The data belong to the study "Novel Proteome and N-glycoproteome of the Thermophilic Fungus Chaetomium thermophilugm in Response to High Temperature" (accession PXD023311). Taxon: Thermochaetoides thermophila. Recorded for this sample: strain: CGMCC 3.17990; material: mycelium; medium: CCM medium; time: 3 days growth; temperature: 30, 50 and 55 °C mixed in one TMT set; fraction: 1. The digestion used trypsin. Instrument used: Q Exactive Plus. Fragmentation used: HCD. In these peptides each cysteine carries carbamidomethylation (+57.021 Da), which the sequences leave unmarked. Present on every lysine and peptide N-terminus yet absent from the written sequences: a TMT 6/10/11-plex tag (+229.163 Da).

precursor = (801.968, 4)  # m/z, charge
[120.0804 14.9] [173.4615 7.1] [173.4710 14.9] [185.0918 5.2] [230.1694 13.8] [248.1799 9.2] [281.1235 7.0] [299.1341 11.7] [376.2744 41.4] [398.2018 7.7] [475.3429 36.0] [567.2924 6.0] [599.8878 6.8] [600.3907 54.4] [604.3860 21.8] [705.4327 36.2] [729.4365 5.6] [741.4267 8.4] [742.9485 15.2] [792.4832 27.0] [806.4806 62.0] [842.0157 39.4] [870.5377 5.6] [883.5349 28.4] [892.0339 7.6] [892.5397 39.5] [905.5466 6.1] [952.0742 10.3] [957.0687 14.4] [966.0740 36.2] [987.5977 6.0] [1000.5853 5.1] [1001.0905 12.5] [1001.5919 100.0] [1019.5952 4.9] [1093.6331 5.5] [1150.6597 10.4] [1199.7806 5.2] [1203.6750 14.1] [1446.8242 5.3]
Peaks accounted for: 120.0804 = Imm-F; 185.0918 = internal PS; 230.1694 = whole tag; 281.1235 = internal PSN-H2O; 299.1341 = internal PSN; 376.2744 = y1; 398.2018 = internal PSNV; 475.3429 = y2; 600.3907 = b7++; 604.3860 = y3; 705.4327 = y4; 729.4365 = b5; 742.9485 = b10++; 792.4832 = b11++; 806.4806 = y5; 842.0157 = b12++; 883.5349 = b13-H2O++; 892.5397 = b13++; 905.5466 = y6; 957.0687 = b14-H2O++; 966.0740 = b14++; 1001.5919 = b15++; 1019.5952 = y7; 1093.6331 = b17++; 1150.6597 = b18++; 1199.7806 = b7; 1203.6750 = y9
Call: IETGVLKPGMVVTFAPSNVTTEVK (0.99)
Modified residues: only the fixed ones; Intensity explained: 86%; Backbone bonds with an ion: 15 of 23; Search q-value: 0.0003; Order not fixed by the main ion series: I1-V5, L6-K7, P8-M10, P16-S17